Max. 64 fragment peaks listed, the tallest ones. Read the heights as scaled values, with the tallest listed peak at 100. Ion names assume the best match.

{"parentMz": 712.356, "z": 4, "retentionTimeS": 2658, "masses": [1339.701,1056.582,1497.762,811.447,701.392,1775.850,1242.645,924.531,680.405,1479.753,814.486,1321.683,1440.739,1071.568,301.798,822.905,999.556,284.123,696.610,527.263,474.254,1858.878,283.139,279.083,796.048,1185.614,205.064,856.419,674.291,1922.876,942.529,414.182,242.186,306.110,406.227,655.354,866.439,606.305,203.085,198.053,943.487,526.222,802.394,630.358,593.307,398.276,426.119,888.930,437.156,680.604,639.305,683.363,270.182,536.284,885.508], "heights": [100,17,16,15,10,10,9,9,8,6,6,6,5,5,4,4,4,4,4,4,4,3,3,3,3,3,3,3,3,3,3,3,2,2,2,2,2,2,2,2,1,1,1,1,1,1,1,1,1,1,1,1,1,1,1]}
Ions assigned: 205.064 is internal-M[Oxidation]G; 242.186 is a3; 270.182 is b3; 279.083 is internal-M[Oxidation]M; 283.139 is internal-PGQ; 284.123 is internal-PGE; 306.110 is internal-M[Oxidation]GT; 398.276 is b4; 406.227 is b8++; 414.182 is internal-PGQM; 426.119 is internal-M[Oxidation]MM[Oxidation]; 474.254 is y4; 527.263 is internal-PGQMI; 536.284 is b10++; 593.307 is y12++; 630.358 is y5; 680.405 is b7; 701.392 is y6; 811.447 is b8; 814.486 is y7; 822.905 is y17++; 885.508 is y8; 924.531 is b9; 942.529 is y9; 999.556 is y10; 1056.582 is y11; 1071.568 is b10; 1185.614 is y12; 1242.645 is y13; 1321.683 is y14-H2O; 1339.701 is y14; 1440.739 is y15; 1479.753 is y16-H2O; 1497.762 is y16; 1775.850 is y18; 1858.878 is y19-CH4SO; 1922.876 is y19
Top candidate: VGLKPGQMIM[Oxidation]MM[Oxidation]GTPGEGGGAIARPTEK
Confidence: 0.90
Next best: VGLKPGQMIM[Oxidation]M[Oxidation]MGTPGEGGGAIARPTEK (confidence 0.10)
Molecular formula: C119H204N34O38S4; Share of listed intensity explained: 89%; Backbone bonds with an ion: 20 of 27; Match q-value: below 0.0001; From protein: Ubiquitin carboxyl-terminal hydrolase (SMACR_06800, A0A8S8ZPZ3); Location: 61-88; Observed mass: 2845.395 Da

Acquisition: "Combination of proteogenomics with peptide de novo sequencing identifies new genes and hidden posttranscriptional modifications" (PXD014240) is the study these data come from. Material from Sordaria macrospora was analysed. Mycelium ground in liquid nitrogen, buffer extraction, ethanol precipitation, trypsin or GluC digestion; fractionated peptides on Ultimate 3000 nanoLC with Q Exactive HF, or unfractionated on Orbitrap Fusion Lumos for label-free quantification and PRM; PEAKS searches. Recorded for this sample: strain: R19027 (wild type); genotype: wild type; genome: PRJNA391581; material: mycelium; time: 7 days; medium: BMM liquid medium; method: trypsin digestion, pH 8. Proteins were proteolysed with trypsin.